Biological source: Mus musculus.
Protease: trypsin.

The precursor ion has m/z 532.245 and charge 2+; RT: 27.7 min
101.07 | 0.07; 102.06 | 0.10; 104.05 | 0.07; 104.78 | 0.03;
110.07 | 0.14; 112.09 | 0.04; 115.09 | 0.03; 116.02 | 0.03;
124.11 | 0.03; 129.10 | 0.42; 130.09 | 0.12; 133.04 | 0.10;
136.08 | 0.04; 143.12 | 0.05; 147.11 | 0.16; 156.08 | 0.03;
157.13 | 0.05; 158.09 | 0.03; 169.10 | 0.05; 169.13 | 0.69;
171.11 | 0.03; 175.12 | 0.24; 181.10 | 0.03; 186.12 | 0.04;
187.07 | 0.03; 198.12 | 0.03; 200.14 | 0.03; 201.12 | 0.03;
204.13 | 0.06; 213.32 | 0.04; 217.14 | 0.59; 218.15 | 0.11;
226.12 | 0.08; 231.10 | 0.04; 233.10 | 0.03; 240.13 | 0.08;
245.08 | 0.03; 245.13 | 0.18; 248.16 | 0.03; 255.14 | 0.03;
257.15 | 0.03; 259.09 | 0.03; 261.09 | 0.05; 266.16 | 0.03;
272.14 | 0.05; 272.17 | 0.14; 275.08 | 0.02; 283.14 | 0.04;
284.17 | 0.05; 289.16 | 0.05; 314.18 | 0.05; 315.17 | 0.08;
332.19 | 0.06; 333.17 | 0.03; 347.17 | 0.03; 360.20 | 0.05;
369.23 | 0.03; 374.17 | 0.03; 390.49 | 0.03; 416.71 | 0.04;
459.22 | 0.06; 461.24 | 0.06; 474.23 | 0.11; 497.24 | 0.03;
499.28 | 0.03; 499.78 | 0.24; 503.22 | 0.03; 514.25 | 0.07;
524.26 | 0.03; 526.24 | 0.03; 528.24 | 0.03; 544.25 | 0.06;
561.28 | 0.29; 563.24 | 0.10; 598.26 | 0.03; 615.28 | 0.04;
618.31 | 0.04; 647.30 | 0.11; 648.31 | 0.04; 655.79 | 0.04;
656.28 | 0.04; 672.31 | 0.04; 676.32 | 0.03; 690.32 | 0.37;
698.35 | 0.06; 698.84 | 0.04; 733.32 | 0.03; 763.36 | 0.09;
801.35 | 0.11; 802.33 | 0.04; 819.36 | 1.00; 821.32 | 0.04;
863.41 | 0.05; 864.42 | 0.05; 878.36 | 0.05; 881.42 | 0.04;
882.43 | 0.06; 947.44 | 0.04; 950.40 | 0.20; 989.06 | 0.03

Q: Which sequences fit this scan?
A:
  LMEESNANR [secure]

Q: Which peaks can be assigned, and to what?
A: 175.12 (y(1) +R); 289.16 (y(2) +N); 360.20 (y(3) +A); 561.28 (y(5) +SN); 690.32 (y(6) +E); 819.36 (y(7) +E); 950.40 (y(8) +M); 245.13 (b(2) +LM); 374.17 (b(3) +E); 503.22 (b(4) +E); 158.09 (y(1)-NH3); 272.14 (y(2)-NH3); 544.25 (y(5)-NH3); 672.31 (y(6)-H2O); 801.35 (y(7)-H2O); 802.33 (y(7)-NH3); 217.14 (a(2)); 231.10 (EE-CO internal); 233.10 (ME-CO internal); 259.09 (EE internal); 261.09 (ME internal); 102.06 (immonium E); 104.05 (immonium M); 112.09 (immonium R-NH3)
Probable co-eluting peptide: KGTGDC[Carbamidomethyl]SDEEVDGKADGADAK [z=4] - 147.11 (y(1)); 186.12 (b(2)); 218.15 (y(2)); 333.17 (y(3)); 459.22 (b(5)); 461.24 (y(5)); 647.30 (y(7)); 947.44 (y(10))